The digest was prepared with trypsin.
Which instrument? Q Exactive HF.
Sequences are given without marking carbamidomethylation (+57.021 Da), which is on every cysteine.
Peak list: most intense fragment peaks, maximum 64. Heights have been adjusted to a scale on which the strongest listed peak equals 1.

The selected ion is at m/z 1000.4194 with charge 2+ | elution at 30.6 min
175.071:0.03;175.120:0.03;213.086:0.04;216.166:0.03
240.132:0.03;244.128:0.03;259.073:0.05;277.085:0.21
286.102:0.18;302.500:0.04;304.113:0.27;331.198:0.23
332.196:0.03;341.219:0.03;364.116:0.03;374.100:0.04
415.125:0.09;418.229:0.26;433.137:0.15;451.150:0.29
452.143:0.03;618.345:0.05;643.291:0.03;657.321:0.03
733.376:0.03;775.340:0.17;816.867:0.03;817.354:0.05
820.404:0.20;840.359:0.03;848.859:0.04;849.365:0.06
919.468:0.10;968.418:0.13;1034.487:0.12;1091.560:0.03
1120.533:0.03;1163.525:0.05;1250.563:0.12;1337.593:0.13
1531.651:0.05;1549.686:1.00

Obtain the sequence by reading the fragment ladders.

Precursor at m/z 1000.4194 and 2+, hence neutral mass 1998.824 Da.

For the y series, read from the C-terminus and start from water plus a proton (19.018):
y(n) 331.198: +312.180 = residues left unassigned
y(n) 418.229: +87.031 = S
y(n) 618.345: +200.116 = a gap consistent with L/I + S, or T + V
y(n) 733.376: +115.031 = D
y(n) 820.404: +87.028 = S
y(n) 919.468: +99.064 = V
y(n) 1034.487: +115.019 = D
y(n) 1163.525: +129.038 = E
y(n) 1250.563: +87.038 = S
y(n) 1337.593: +87.030 = S
y(n) 1549.686: +212.093 = a gap consistent with D + P
Delta mass, final y ion to intact peptide (MH+): 450.15 = residues left unassigned

We read the b series from the N-terminus, starting from a proton (1.007):
b2 175.071: +174.064 = possibly S + S
b3 304.113: +129.042 = E
b4 451.150: +147.037 = M(+15.99)

Sequence with mass gaps: [174.064 Da]EM[Oxidation][212.093 Da]SSEDVSD[200.116 Da]S[312.180 Da].

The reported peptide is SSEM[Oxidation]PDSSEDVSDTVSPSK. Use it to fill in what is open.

Gap 174.064 -> SS (174.064)
Gap 212.093 -> PD (212.080)
Gap 200.116 -> TV (200.116)
Gap 312.180 -> PSK (312.180)
The peptide's calculated mass is 1998.821 Da.

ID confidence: 99%
Assignments: b2 at 175.071, PD internal at 213.086, EM[Oxidation]-H2O internal at 259.073, EM[Oxidation] internal at 277.085, b3-H2O at 286.102, b3 at 304.113, y3 at 331.198, SEM[Oxidation] internal at 364.116, y4 at 418.229, b4-H2O at 433.137, b4 at 451.150, y6 at 618.345, y7 at 733.376, y15 2+ at 775.340, y16-CH4SO 2+ at 816.867, y8 at 820.404, y16-NH3 2+ at 840.359, y16 2+ at 848.859, y16 2+ 13C at 849.365, y9 at 919.468, parent-CH4SO 2+ at 968.418, y10 at 1034.487, y11 at 1163.525, y12 at 1250.563, y13 at 1337.593, y15-H2O at 1531.651, y15 at 1549.686